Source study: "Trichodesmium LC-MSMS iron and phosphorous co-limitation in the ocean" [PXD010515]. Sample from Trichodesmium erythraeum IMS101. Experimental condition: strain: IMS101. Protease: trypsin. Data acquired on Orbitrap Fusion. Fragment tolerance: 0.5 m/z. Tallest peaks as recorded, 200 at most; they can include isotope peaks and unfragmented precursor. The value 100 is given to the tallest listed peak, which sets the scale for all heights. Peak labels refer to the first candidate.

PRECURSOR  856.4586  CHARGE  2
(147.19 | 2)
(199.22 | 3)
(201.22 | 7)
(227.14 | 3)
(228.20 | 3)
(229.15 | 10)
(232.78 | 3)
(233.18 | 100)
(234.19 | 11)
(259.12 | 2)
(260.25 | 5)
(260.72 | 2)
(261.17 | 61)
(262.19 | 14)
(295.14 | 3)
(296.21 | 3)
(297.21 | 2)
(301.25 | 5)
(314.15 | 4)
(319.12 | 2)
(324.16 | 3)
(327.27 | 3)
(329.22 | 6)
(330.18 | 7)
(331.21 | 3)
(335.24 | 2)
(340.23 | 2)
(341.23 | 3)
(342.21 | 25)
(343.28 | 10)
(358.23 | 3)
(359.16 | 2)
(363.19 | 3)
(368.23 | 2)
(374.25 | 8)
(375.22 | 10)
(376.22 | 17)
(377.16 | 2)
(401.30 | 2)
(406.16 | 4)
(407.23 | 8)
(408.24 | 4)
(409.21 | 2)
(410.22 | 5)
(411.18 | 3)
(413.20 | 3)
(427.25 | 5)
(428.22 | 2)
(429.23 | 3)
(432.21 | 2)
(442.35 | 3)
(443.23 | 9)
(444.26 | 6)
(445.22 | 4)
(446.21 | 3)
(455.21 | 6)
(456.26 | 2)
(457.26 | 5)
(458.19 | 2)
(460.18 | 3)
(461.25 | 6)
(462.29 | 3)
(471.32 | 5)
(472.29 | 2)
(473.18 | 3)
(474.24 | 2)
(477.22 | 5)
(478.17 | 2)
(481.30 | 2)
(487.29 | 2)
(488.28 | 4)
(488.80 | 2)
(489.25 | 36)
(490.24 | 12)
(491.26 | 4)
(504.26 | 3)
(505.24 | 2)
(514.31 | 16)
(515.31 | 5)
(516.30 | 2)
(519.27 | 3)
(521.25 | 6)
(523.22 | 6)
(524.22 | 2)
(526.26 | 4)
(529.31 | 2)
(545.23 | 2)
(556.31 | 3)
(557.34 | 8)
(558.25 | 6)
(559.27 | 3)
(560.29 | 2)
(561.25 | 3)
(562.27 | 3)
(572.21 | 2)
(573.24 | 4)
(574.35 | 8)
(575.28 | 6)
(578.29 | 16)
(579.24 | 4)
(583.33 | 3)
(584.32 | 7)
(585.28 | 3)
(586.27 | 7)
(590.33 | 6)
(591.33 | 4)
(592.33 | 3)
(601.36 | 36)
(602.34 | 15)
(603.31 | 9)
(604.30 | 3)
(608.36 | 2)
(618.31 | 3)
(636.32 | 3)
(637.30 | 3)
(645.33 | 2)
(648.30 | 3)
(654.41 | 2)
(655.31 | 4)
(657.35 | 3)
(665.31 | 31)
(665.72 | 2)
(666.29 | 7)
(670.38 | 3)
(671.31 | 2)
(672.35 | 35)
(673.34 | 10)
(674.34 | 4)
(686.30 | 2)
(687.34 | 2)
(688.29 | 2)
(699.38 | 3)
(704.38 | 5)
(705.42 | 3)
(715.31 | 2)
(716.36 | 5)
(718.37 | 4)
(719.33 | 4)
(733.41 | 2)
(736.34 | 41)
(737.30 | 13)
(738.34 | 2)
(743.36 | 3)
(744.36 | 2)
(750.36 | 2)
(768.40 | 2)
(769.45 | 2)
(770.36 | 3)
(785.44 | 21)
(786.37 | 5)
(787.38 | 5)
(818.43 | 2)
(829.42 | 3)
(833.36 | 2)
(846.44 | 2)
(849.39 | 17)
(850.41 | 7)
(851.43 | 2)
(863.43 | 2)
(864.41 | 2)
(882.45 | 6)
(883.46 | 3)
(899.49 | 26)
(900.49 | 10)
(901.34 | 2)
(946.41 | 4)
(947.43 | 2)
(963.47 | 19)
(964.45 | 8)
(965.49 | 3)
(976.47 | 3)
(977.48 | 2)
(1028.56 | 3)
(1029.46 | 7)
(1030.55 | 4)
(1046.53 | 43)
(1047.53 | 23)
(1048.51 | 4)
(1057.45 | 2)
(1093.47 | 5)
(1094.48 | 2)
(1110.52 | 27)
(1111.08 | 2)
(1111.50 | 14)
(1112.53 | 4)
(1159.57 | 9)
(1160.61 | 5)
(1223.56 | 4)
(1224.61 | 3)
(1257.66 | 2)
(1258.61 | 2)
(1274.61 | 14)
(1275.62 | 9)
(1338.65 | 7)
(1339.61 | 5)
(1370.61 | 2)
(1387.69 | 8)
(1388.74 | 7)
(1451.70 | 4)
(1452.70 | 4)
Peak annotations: 147.19 (y1) | 260.25 (y2) | 407.23 (y3) | 521.25 (y4) | 578.29 (y5) | 665.31 (y6) | 736.34 (y7) | 849.39 (y8) | 963.47 (y9) | 1110.52 (y10) | 1338.65 (y12) | 1451.70 (y13) | 261.17 (b2) | 374.25 (b3) | 489.25 (b4) | 602.34 (b5) | 863.43 (b7) | 976.47 (b8) | 1452.70 (b13) | 504.26 (y4-NH3) | 561.25 (y5-NH3) | 648.30 (y6-NH3) | 718.37 (y7-H2O) | 719.33 (y7-NH3) | 946.41 (y9-NH3) | 1093.47 (y10-NH3) | 471.32 (b4-H2O) | 584.32 (b5-H2O) | 846.44 (b7-NH3) | 233.18 (a2) | 461.25 (a4) | 574.35 (a5) | 490.24 (b4+i) | 579.24 (y5+i) | 585.28 (b5-H2O+i) | 737.30 (y7+i) | 850.41 (y8+i) | 947.43 (y9-NH3+i) | 964.45 (y9+i) | 1094.48 (y10-NH3+i) | 1339.61 (y12+i)
Likeliest peptide: FILDIFNLASGNM(+15.99)LK [high, 99%]
Mods: oxidation on M13; Monoisotopic mass: 1710.9015 Da; Precursor error: +0.7 ppm; Bonds covered: 13 of 14; Organism: Trichodesmium erythraeum; Order not fixed by the main ion series: F1-I2